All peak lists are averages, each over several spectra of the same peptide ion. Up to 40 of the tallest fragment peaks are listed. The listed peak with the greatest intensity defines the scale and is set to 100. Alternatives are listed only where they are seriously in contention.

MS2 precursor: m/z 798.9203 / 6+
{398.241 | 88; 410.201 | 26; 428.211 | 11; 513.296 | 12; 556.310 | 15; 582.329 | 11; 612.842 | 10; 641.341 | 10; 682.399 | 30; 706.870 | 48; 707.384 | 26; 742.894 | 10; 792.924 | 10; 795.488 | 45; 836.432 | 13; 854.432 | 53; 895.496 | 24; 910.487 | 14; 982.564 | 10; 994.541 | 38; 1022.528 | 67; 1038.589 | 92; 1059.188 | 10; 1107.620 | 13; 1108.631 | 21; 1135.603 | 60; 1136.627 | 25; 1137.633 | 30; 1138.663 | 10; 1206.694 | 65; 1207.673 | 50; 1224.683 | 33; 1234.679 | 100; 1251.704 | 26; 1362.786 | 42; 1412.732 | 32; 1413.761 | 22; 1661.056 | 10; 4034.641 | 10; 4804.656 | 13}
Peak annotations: 398.241: y4+, 682.399: y6+, 795.488: y7+, 1038.589: y9+, 1137.633: y10+, 1224.683: y11+, 612.842: y11++, 1412.732: y13+, 706.870: y13++, 792.924: y15++, 836.432: y16++, 854.432: b8+, 1022.528: b10+, 1135.603: b11+, 1234.679: b12+, 1362.786: b13+, 895.496: b17++, 1206.694: y11-H2O+, 1207.673: y11-NH3+, 994.541: a10+, 1107.620: a11+, 428.211: int(PTQT), 513.296: int(GWIR)
Candidate: Q[Gln->pyro-Glu]VTLRESGPALVKPTQTLTLTC[Carbamidomethyl]TFSGFSLSTAGMSVGWIRQPPGK
Estimated confidence: 0.90
Other candidates: none
Modifications: cyclisation to pyroglutamate on Q1 and carbamidomethylation on C22
Backbone bonds with an ion: 15 of 44
Order taken from the database: Q1-G8, P9-A10, P14-T17, L18-L29, T31-A32, G33-M34, G37-W38, R40-Q41, P42-K45

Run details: Ion dissociation was performed by HCD.